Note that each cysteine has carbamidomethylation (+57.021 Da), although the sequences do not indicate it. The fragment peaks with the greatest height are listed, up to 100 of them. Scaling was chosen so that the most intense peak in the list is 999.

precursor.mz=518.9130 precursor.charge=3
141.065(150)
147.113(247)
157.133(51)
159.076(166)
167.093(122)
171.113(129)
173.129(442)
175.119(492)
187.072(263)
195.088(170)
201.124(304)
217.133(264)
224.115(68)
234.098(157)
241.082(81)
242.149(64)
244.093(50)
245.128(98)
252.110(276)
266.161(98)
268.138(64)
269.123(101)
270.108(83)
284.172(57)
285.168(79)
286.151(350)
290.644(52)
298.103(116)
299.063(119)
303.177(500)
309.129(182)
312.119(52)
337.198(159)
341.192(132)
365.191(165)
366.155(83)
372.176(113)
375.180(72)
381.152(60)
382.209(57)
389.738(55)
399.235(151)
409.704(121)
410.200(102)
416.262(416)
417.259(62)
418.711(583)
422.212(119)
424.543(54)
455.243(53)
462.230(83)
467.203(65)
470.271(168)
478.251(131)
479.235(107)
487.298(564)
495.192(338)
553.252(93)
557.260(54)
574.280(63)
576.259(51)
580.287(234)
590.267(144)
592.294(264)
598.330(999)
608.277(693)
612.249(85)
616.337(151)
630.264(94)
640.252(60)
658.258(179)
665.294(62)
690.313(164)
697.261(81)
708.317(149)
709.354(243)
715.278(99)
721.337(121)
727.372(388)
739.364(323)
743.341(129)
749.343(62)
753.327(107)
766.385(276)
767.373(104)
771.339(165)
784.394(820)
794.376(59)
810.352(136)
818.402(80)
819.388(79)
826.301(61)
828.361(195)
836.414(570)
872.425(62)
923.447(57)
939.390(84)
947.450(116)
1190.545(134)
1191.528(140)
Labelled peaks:
- y1 +R, 175.119
- y2 +Q, 303.177
- y3 +L, 416.262
- y4 +A, 487.298
- y5 +E, 616.337
- y6 +E(-18.01), 727.372
- y7 +G, 784.394
- y8 +Y, 947.450
- y11 +GGE, 1190.545
- y14++ +GGH, 721.337
- b2 +IG, 171.113
- b4 +GH, 365.191
- b5 +G, 422.212
- b6 +G, 479.235
- b7 +E, 608.277
- b8 +Y, 771.339
- b9 +G, 828.361
- b10 +E(-18.01), 939.390
- y2-H2O, 285.168
- y2-NH3, 286.151
- y3-NH3, 399.235
- y4-NH3, 470.271
- y5-H2O, 598.330
- y6-H2O, 709.354
- y7-H2O, 766.385
- y7-NH3, 767.373
- b7-H2O, 590.267
- b8-H2O, 753.327
- b9-H2O, 810.352
- a4, 337.198
- a7, 580.287
- a8, 743.341
- GE-CO internal, 159.076
- GH-CO internal, 167.093
- GE internal, 187.072
- GH internal, 195.088
- E(-18.01)E internal, 241.082
- LQ internal, 242.149
- GGE internal, 244.093
- GGH internal, 252.110
- GE(-18.01)E internal, 298.103
- GGHG internal, 309.129
- E(-18.01)EA internal, 312.119
- HGGE internal, 381.152
Putative IDs: {"IGGHGGEYGE(-18.01)EALQR": 0.75, "IGGHGGEYGEE(-18.01)ALQR": 0.15}
Same sequence; the site is what is uncertain.
Neutral mass: 1553.717 Da

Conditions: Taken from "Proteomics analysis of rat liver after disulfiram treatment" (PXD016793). Source species: Rattus norvegicus. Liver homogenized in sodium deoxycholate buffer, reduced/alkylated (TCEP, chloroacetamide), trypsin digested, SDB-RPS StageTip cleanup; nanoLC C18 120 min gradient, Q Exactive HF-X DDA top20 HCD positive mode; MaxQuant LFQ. Sample details: strain: Sprague-Dawley; material: liver; treatment: disulfiram; dose: 100 mg/kg body weight; medium: standard diet; time: 12 weeks. Digestion was done with trypsin. Spectra were acquired by HCD fragmentation.